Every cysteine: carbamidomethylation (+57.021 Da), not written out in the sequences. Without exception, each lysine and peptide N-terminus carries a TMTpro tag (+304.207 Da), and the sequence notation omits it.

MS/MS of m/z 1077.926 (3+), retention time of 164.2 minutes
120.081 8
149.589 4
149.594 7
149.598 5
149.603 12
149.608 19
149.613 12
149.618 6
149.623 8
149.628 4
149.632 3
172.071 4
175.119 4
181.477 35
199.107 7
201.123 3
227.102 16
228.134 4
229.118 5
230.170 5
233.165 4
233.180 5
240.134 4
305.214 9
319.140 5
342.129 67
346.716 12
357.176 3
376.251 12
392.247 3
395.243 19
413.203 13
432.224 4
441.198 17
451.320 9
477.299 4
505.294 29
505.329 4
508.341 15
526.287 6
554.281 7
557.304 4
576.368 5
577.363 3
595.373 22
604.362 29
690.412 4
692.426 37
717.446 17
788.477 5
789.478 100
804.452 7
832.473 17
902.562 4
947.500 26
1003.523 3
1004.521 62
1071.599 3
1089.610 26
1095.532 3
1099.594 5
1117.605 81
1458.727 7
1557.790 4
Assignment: AEVLDDGLPEDVLFGNLDLLPPSGK (0.99)
Mods: only the fixed ones
Formula: C134[13C]14H237N29[15N]4O46
Cleavages seen: 16 of 24
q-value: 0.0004
Protein match: Cell cycle and apoptosis regulator protein 2 (Ccar2, Q8VDP4)
Protein's organism: Mus musculus
Order not shown by the fragments: P9-D11, L13-L19
Peak identities: [(451.32, "y1 +K"), (508.34, "y2 +G"), (595.37, "y3 +S"), (692.43, "y4 +P"), (346.72, "y4(2+)"), (789.48, "y5 +P"), (395.24, "y5(2+)"), (902.56, "y6 +L"), (376.25, "b1 +A"), (505.29, "b2 +E"), (604.36, "b3 +V"), (717.45, "b4 +L"), (832.47, "b5 +D"), (947.50, "b6 +D"), (1004.52, "b7 +G"), (1117.61, "b8 +L"), (1458.73, "b11 +PED"), (1557.79, "b12 +V"), (577.36, "y3-H2O"), (1099.59, "b8-H2O"), (477.30, "a2"), (576.37, "a3"), (1089.61, "a8"), (172.07, "int. GN"), (199.11, "int. PE-CO"), (201.12, "int. EV-CO"), (227.10, "int. PE"), (228.13, "int. NL"), (229.12, "int. EV"), (319.14, "int. FGN"), (342.13, "int. PED"), (432.22, "int. LFGN"), (441.20, "int. PEDV"), (554.28, "int. PEDVL"), (120.08, "F immonium"), (305.21, "tag ion")]

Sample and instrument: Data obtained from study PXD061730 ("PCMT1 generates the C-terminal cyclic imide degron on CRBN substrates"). Species in the dataset: Homo sapiens and Mus musculus. Proteins were cut into peptides with trypsin. Spectra from Orbitrap Eclipse, fragmentation method HCD.